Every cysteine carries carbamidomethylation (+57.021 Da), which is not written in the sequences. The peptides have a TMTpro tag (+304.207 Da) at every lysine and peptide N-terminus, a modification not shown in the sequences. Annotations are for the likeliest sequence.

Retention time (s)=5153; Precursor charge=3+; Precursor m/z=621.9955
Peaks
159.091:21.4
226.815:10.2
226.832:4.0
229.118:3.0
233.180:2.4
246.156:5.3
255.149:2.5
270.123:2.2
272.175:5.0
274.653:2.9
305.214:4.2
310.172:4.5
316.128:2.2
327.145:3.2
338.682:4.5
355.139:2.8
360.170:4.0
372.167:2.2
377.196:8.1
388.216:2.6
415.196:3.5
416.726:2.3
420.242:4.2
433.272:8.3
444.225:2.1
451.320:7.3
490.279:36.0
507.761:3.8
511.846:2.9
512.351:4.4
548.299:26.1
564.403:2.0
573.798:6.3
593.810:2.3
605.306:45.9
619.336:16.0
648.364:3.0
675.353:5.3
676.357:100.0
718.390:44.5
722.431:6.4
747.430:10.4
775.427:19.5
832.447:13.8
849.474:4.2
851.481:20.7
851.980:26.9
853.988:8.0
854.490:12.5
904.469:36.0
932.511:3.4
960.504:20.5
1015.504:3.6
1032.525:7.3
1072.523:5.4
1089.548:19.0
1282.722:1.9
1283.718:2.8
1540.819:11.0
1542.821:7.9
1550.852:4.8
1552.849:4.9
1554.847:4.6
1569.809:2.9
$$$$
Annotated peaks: 159.09 (immonium W); 229.12 (int. ID); 246.16 (y2); 305.21 (whole tag); 360.17 (y3-NH3); 372.17 (int. GQW); 377.20 (y3); 415.20 (int. WID); 433.27 (b1); 444.23 (y7-NH3++); 490.28 (y4); 507.76 (y8-H2O++); 548.30 (b2); 605.31 (y5); 619.34 (b3); 648.36 (a4); 676.36 (b4); 718.39 (y6); 747.43 (a5); 775.43 (b5); 832.45 (b6); 904.47 (y7); 932.51 (a7); 960.50 (b7); 1015.50 (y8-NH3); 1032.53 (y8); 1072.52 (y9-NH3); 1089.55 (y9)
Assignment: QDAGVGQWIDLMAR
Confidence: 0.99
Modifications: only the fixed ones; Elemental formula: C75[13C]7H131N21[15N]2O24S; Calculated monoisotopic mass: 1862.9634 Da; Intensity explained: 70%; Bonds covered: 12 of 13; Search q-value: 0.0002; Order not shown by the fragments: A13-R14

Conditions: Proteins were cut into peptides with trypsin. Spectra were acquired on Orbitrap Fusion Lumos.